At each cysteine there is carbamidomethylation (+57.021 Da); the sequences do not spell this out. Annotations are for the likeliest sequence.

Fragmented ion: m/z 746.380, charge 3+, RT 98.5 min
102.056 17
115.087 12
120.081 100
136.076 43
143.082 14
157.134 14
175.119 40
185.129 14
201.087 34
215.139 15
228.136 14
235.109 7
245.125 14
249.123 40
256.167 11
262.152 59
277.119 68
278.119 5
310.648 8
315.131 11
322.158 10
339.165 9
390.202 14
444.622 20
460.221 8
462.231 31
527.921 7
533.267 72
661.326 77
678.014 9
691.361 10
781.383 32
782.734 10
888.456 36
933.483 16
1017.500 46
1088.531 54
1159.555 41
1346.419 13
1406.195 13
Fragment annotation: 175.119 = y1, 262.152 = y2, 462.231 = y4, 533.267 = y5, 661.326 = y6, 888.456 = y8, 1017.500 = y9, 1088.531 = y10, 1159.555 = y11, 277.119 = b2, 390.202 = b3, 245.125 = y2-NH3, 322.158 = y6-H2O^2, 249.123 = a2, 115.087 = internal-AA-CO, 143.082 = internal-AA, 157.134 = internal-LA-CO, 185.129 = internal-LA, 201.087 = internal-AE, 228.136 = internal-NL, 235.109 = internal-AY, 256.167 = internal-AIA, 315.131 = internal-AEN, 102.056 = immonium E, 120.081 = immonium F, 136.076 = immonium Y
Peptide matches:
1) FELAYNGVAIAAENLQAAESR: almost certain, 99%
Modifications: none | Calculated mass: 2236.1124 Da | Explained intensity: 84% | Measured neutral mass: 2236.118 Da

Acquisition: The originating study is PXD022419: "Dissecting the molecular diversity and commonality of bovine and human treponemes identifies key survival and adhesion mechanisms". The peptides result from digestion with trypsin. Instrument | Q Exactive.